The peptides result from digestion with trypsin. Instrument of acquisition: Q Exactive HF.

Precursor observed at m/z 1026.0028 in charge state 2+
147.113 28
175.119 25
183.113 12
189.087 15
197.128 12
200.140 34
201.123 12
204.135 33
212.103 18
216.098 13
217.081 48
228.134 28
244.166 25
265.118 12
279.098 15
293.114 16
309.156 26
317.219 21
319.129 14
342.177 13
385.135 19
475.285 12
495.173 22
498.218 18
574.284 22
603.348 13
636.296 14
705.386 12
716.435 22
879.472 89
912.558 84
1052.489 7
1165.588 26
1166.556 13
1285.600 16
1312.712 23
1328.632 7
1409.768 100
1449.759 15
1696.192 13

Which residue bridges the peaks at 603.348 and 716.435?
Between the peaks lies a gap of 113.087, matching leucine or isoleucine (L/I), for which the residue mass is 113.084.

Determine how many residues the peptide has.
Residues: 19.

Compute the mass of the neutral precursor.
2049.991 Da, which is the difference m/z − 1.00728 multiplied by 2.

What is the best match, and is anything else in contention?
SEYDFPGDDLPVIQGSALK (confidence 99%)

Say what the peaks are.
y1 = 147.113; y5 = 475.285; y6 = 603.348; y7 = 716.435; y9 = 912.558; y13 = 1312.712; y14 = 1409.768; y14++ = 705.386; b2 = 217.081; b4 = 495.173; a2 = 189.087; internal GSA = 216.098; internal PGDD = 385.135; internal PGDDL = 498.218

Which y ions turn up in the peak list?
y1, y5, y6, y7, y9, y13 and y14.

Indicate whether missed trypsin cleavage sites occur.
Count: 0.

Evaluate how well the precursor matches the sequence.
With a calculated m/z of 1026.0020, the error comes to +0.8 ppm.